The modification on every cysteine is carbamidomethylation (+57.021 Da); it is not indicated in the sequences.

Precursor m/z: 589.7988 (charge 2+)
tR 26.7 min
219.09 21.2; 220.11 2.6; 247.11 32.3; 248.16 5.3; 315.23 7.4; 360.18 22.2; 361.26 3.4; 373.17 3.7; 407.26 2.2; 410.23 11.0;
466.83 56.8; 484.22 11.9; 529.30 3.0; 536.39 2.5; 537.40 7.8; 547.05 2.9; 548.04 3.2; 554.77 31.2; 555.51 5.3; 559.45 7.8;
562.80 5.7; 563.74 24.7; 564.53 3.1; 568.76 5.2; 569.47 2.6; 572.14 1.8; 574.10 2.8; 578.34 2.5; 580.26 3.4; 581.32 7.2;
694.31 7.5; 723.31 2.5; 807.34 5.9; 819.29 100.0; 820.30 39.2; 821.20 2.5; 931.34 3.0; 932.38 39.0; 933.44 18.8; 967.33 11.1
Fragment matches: 248.16 is y2+, 819.29 is y7+, 410.23 is y7++, 932.38 is y8+, 466.83 is y8++, 247.11 is b2+, 360.18 is b3+, 931.34 is b8+, 219.09 is a2+, 361.26 is b3+ iso1, 820.30 is y7+ iso1, 933.44 is y8+ iso1
Peptide matches:
1. FVLPNACETK (99%)
Mods: only the fixed ones
Precursor mass error: +2.5 ppm
Share of listed intensity explained: 66%
Backbone bonds with an ion: 3 of 9
From protein: Flavin-dependent thymidylate synthase (thyX, A0ABT5UPC4)
Neutral mass: 1177.583 Da
Stretches of unproven order: F1-V2, P4-E8, T9-K10

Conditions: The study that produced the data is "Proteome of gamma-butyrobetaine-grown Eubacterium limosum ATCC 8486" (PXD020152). The sample under study is from Eubacterium limosum. The sample: strain: ATCC 8486; genome: CP019962.1; material: cells; treatment: gamma-butyrobetaine as growth substrate; dose: 50 mM; medium: defined anaerobic low salt medium. Protease used: trypsin. Instrument used: Orbitrap Fusion. Fragment masses are of low resolution, good to about 0.5 m/z.